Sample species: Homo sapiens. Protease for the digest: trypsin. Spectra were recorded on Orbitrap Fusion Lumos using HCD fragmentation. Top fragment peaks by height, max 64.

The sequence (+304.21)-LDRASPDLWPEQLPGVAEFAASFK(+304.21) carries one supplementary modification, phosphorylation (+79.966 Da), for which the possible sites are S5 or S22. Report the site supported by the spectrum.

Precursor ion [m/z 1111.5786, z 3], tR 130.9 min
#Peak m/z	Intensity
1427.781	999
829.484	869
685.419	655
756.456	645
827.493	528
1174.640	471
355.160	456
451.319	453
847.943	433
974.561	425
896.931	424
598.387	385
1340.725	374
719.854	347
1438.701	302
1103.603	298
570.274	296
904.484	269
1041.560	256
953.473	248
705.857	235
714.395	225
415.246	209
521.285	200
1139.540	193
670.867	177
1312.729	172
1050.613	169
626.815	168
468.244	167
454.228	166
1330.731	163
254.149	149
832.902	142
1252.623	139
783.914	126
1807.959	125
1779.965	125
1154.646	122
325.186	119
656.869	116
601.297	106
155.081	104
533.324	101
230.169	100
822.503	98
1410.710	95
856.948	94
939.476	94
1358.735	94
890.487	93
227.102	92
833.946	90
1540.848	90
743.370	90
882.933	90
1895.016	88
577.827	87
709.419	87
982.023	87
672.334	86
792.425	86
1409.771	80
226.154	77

There is a fit between y3 at 685.419, y4 at 756.456 and y11 at 1427.781 and S5, and none between y3 at 685.419, y4 at 756.456 and y11 at 1427.781 and S22. The modification is on S5: (+304.21)-LDRAS(+79.97)PDLWPEQLPGVAEFAASFK(+304.21).

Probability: 99%
Explained peaks: 451.32 y1 | 598.39 y2 | 685.42 y3 | 756.46 y4 | 827.49 y5 | 974.56 y6 | 1103.60 y7 | 1174.64 y8 | 1330.73 y10 | 1427.78 y11 | 714.40 y11^2+ | 1895.02 y15 | 533.32 b2 | 1139.54 b7 | 570.27 b7^2+ | 1252.62 b8 | 626.82 b8^2+ | 1438.70 b9 | 719.85 b9^2+ | 832.90 b11^2+ | 896.93 b12^2+ | 953.47 b13^2+ | 1312.73 y10-18 | 656.87 y10-18^2+ | 1409.77 y11-18 | 1779.97 y14-18 | 890.49 y14-18^2+ | 829.48 b5-98 | 415.25 b5-98^2+ | 1041.56 b7-98 | 521.29 b7-98^2+ | 1154.65 b8-98 | 577.83 b8-98^2+ | 1340.73 b9-98 | 670.87 b9-98^2+ | 783.91 b11-98^2+ | 847.94 b12-98^2+ | 1807.96 b13-98 | 904.48 b13-98^2+ | 1410.71 a9 | 155.08 internal PG | 227.10 internal PE | 254.15 internal PGV | 325.19 internal PGVA | 355.16 internal PEQ | 454.23 internal PGVAE | 468.24 internal PEQL | 601.30 internal PGVAEF